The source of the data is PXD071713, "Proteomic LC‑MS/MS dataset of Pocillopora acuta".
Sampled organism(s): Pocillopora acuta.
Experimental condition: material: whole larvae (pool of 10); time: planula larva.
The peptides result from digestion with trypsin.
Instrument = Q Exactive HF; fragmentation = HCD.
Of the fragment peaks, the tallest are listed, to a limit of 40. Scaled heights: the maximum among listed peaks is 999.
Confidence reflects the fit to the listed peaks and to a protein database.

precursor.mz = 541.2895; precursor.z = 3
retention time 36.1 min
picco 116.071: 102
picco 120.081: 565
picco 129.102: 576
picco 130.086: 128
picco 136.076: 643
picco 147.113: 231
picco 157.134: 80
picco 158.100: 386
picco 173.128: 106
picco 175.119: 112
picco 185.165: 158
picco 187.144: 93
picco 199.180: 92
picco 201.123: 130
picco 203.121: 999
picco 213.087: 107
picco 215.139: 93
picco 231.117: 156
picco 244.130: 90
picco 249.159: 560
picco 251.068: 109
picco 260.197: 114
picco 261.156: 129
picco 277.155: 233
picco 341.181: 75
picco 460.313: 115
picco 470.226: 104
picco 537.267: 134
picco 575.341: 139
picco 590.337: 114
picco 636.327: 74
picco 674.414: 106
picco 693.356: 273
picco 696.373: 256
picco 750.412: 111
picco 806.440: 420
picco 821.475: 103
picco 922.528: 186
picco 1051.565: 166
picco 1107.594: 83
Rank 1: MVPDKETFVDSLLK (almost certain, 99%)
Mass error: +2.1 ppm
Backbone bonds with an ion: 11 of 13
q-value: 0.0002
Identified fragments:
| m/z | ion |
|---|---|
| 147.113 | y1 |
| 260.197 | y2 |
| 187.144 | y3++ |
| 460.313 | y4 |
| 575.341 | y5 |
| 674.414 | y6 |
| 821.475 | y7 |
| 922.528 | y8 |
| 1051.565 | y9 |
| 590.337 | y10++ |
| 696.373 | y12++ |
| 231.117 | b2 |
| 129.102 | y1-H2O |
| 130.086 | y1-NH3 |
| 203.121 | a2 |
| 173.128 | SL-CO internal |
| 201.123 | SL internal |
| 213.087 | PD internal |
| 244.130 | DK internal |
| 341.181 | PDK internal |
| 470.226 | PDKE internal |
| 120.081 | F immonium |